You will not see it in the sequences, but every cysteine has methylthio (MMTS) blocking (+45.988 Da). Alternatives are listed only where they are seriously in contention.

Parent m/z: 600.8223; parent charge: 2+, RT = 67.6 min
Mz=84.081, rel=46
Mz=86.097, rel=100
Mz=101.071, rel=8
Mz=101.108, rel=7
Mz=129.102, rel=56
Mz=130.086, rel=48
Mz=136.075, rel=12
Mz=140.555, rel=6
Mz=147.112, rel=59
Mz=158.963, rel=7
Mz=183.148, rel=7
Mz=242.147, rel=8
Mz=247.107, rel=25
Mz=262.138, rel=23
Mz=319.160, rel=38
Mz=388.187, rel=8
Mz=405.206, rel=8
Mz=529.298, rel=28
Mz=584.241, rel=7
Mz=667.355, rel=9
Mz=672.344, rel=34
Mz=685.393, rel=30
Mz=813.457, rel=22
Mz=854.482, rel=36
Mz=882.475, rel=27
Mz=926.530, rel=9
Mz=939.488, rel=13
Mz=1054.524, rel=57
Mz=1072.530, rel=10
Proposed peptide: [Gln->pyro-Glu]-QYIQRPIGDK (99%)
PTMs: cyclisation to pyroglutamate on the N-terminus
Molecular formula: C54H85N15O16
Calculated monoisotopic mass: 1199.6299 Da
Error: +0.1 ppm
Intensity explained: 93%
Backbone bonds with an ion: 7 of 9
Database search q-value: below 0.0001
Measured neutral mass: 1199.630 Da
Order not fixed by the main ion series: Q1-Y2, P6-I7
Fragment annotation:
Mz=84.081, rel=46, annotation=imm(K-NH3)
Mz=86.097, rel=100, annotation=imm(L/I)
Mz=101.071, rel=8, annotation=imm(Q)
Mz=101.108, rel=7, annotation=imm(K)
Mz=129.102, rel=56, annotation=y1-H2O+
Mz=130.086, rel=48, annotation=y1-NH3+
Mz=136.075, rel=12, annotation=imm(Y)
Mz=140.555, rel=6, annotation=unassigned
Mz=147.112, rel=59, annotation=y1+
Mz=158.963, rel=7, annotation=unassigned
Mz=183.148, rel=7, annotation=unassigned
Mz=242.147, rel=8, annotation=IQ internal
Mz=247.107, rel=25, annotation=a2+
Mz=262.138, rel=23, annotation=y2+
Mz=319.160, rel=38, annotation=y3+
Mz=388.187, rel=8, annotation=b3+
Mz=405.206, rel=8, annotation=unassigned
Mz=529.298, rel=28, annotation=y5+
Mz=584.241, rel=7, annotation=unassigned
Mz=667.355, rel=9, annotation=unassigned
Mz=672.344, rel=34, annotation=b5+
Mz=685.393, rel=30, annotation=y6+
Mz=813.457, rel=22, annotation=y7+
Mz=854.482, rel=36, annotation=a7+
Mz=882.475, rel=27, annotation=b7+
Mz=926.530, rel=9, annotation=y8+
Mz=939.488, rel=13, annotation=b8+
Mz=1054.524, rel=57, annotation=b9+
Mz=1072.530, rel=10, annotation=unassigned

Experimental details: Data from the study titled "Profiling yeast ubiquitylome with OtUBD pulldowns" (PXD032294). This one is from Saccharomyces cerevisiae. Recorded for this sample: material: whole cell lysate, affinity pulldown eluate; medium: YPD; time: mid-exponential phase. Enzyme: trypsin. Note that the instrument was Q Exactive.